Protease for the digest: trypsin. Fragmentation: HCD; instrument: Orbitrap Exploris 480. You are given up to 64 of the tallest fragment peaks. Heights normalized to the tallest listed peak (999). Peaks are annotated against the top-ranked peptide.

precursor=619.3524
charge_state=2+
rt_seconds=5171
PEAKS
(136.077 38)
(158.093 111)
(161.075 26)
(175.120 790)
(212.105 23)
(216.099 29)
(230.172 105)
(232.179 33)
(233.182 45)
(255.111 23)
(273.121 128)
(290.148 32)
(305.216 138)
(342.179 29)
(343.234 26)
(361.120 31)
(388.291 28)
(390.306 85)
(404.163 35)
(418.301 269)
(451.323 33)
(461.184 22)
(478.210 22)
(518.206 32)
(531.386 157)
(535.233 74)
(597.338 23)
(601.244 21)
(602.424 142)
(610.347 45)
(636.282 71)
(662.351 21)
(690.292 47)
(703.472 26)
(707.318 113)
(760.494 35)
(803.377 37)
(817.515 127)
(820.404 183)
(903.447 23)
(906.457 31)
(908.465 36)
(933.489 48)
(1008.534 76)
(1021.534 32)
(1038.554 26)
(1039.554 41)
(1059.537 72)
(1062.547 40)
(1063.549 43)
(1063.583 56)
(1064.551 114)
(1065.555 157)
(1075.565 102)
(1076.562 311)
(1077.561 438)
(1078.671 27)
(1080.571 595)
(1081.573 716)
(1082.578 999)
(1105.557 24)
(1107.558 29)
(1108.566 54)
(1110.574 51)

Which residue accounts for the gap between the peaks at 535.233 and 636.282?
A difference of 101.049 is observed; it matches threonine (T), residue mass 101.048.

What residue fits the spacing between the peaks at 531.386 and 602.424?
Difference 71.038, in line with alanine (A) (residue mass 71.037).

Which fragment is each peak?
175.120 = y1, 290.148 = y2, 478.210 = y4, 535.233 = y5, 636.282 = y6, 707.318 = y7, 820.404 = y8, 418.301 = b1, 531.386 = b2, 602.424 = b3, 703.472 = b4, 760.494 = b5, 817.515 = b6, 1063.583 = b8, 158.093 = y1-NH3, 273.121 = y2-NH3, 404.163 = y3-NH3, 461.184 = y4-NH3, 518.206 = y5-NH3, 690.292 = y7-NH3, 803.377 = y8-NH3, 390.306 = a1, 610.347 = p-H2O++, 216.099 = internal TGG, 361.120 = internal GGMD, 305.216 = whole tag

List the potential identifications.
(tmtpro)-LLATGGMDR
Certainty: near certain, 99%

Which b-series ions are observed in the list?
b1, b2, b3, b4, b5, b6 and b8.

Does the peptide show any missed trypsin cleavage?
The peptide contains none.